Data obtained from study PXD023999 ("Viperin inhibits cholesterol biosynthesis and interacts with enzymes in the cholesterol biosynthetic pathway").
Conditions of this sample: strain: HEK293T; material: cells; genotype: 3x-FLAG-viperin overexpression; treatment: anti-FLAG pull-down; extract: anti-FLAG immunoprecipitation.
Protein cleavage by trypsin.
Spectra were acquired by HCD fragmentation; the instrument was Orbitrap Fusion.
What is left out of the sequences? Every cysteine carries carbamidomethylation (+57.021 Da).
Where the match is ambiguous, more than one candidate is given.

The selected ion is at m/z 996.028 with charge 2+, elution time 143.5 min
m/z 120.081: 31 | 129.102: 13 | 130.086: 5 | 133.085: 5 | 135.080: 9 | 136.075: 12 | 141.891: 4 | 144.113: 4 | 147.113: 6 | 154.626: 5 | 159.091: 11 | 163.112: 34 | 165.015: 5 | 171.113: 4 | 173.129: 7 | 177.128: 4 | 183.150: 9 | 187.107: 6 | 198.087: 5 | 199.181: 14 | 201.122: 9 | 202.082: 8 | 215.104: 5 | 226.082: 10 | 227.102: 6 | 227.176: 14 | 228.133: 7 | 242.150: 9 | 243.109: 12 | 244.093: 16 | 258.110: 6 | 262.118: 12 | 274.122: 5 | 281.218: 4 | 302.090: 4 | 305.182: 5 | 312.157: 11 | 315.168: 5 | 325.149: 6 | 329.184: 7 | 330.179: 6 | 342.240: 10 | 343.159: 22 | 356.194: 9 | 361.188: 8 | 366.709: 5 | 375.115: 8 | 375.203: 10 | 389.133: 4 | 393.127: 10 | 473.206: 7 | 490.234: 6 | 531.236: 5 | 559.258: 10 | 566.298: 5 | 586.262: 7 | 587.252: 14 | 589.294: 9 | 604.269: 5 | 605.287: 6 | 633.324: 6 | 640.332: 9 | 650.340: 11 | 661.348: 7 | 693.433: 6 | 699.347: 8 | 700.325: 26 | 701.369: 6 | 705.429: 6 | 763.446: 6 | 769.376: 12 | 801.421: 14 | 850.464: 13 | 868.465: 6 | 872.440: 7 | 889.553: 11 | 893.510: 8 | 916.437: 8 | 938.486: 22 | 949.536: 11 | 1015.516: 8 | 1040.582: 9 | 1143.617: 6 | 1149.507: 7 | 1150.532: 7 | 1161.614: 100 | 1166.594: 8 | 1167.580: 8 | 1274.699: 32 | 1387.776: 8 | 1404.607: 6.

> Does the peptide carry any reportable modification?
No modification to report.

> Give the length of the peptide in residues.
Residue count: 17.

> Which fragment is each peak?
y1 +K 147.113
y5 650.340
y6 +L 763.446
y7 +S 850.464
y8 +V 949.536
y10 +PD 1161.614
y11 +L 1274.699
y12 +L 1387.776
b2 +QD 244.093
b3 +V 343.159
b4 +F 490.234
b5 +N 604.269
y1-H2O 129.102
y1-NH3 130.086
y5-NH3 633.324
y10-H2O 1143.617
b2-H2O 226.082
b3-H2O 325.149
b4-NH3 473.206
b5-H2O 586.262
b5-NH3 587.252
b6-H2O 699.347
b6-NH3 700.325
a3 315.168
int. PDV 312.157
int. SLQ 329.184
int. VFN 361.188
int. FNL 375.203
int. PDVSLQ 640.332
imm. F 120.081

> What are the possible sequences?
QDVFNLLPDVSLQEFVK
Assignment confidence: almost certain, 99%

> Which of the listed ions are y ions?
y1, y5, y6, y7, y8, y10, y11 and y12.

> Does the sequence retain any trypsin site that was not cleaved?
Count: 0.

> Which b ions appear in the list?
b2, b3, b4 and b5.